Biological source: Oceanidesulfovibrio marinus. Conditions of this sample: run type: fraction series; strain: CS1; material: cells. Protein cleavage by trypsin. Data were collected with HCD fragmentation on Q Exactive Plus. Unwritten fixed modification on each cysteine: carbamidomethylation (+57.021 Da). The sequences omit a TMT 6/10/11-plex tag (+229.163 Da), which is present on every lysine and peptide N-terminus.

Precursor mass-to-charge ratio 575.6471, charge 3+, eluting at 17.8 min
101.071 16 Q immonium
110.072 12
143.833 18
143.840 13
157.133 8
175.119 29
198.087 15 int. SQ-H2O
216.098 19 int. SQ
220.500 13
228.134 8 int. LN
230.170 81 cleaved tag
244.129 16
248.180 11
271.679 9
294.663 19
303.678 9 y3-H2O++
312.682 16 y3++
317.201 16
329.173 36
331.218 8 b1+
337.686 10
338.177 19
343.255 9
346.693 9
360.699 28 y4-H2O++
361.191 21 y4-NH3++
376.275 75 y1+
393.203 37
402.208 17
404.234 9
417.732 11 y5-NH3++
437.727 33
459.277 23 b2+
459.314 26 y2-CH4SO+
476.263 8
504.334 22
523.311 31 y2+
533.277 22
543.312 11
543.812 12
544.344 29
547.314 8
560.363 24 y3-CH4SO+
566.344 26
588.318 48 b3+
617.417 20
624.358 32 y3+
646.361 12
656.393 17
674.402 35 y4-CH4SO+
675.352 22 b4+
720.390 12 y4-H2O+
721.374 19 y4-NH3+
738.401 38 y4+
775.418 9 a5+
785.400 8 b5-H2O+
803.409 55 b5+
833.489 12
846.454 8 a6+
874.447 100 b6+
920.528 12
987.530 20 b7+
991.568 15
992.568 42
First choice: TQESQALNTM[Oxidation]K
Assignment confidence: 99%
Matched intensity: 57% | Bonds covered: 10 of 10 | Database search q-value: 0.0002 | Protein: MBL fold metallo-hydrolase (DQK91_08175, A0A6P1ZHB3) | Organism: Oceanidesulfovibrio marinus | Observed mass: 1723.919 Da | Residues the ladder does not order: none
Likely interfering peptide: SSELGAK, 2+, precursor 575.35. Ions: b2+ at 404.234, y3+ at 504.334, b3+ at 533.277, y4+ at 617.417, b4+ at 646.361, y6+ at 833.489